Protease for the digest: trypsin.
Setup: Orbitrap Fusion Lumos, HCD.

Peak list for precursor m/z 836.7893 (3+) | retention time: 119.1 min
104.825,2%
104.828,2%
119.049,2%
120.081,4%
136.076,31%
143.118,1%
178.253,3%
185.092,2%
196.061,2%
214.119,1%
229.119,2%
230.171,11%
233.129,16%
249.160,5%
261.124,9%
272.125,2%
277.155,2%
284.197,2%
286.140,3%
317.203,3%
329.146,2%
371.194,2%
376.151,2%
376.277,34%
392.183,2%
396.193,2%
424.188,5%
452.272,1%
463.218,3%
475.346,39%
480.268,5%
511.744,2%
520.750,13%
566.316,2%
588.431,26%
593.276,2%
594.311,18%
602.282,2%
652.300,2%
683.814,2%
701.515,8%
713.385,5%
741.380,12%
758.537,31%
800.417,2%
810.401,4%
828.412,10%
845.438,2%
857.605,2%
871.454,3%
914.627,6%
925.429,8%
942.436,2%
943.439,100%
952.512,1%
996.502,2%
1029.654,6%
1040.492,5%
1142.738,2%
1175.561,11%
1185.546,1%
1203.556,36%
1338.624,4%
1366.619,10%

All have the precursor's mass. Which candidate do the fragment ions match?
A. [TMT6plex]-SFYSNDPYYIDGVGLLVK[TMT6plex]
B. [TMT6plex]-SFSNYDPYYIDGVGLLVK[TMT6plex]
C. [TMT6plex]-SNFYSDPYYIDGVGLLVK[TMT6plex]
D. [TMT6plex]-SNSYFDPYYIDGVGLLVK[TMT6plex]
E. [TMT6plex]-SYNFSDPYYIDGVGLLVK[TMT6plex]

E fits best. Match counts for b and y ions: 15 for A, 15 for B, 16 for C, 15 for D and 18 for E.

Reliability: 99%
Assigned peaks: 943.439 [b_6]; 475.346 [y_2]; 1203.556 [b_8]; 376.277 [y_1]; 758.537 [y_5]; 136.076 [immonium Y]; 588.431 [y_3]; 594.311 [b_3]; 233.129 [PY-CO internal]; 741.380 [b_4]; 230.171 [cleaved tag]; 1175.561 [a_8]; 1366.619 [b_9]; 828.412 [b_5]; 261.124 [PY internal]; 701.515 [y_4]; 925.429 [b_6-H2O]; 1029.654 [y_8]; 914.627 [y_7]; 249.160 [YI-CO internal]; 480.268 [b_2]; 1040.492 [b_7]; 713.385 [a_4]; 424.188 [PYY internal]; 1338.624 [a_9]; 120.081 [immonium F]; 810.401 [b_5-H2O]; 317.203 [b_1]; 286.140 [IDG internal]; 652.300 [PYYID internal]; 392.183 [YID internal]; 857.605 [y_6]; 1142.738 [y_9]; 229.119 [ID internal]; 329.146 [DGVG internal]; 277.155 [YI internal]; 376.151 [DPY internal]; 800.417 [a_5]; 284.197 [GLL internal]; 566.316 [a_3]; 272.125 [DGV internal]; 1185.546 [b_8-H2O]; 452.272 [a_2]; 214.119 [GVG internal]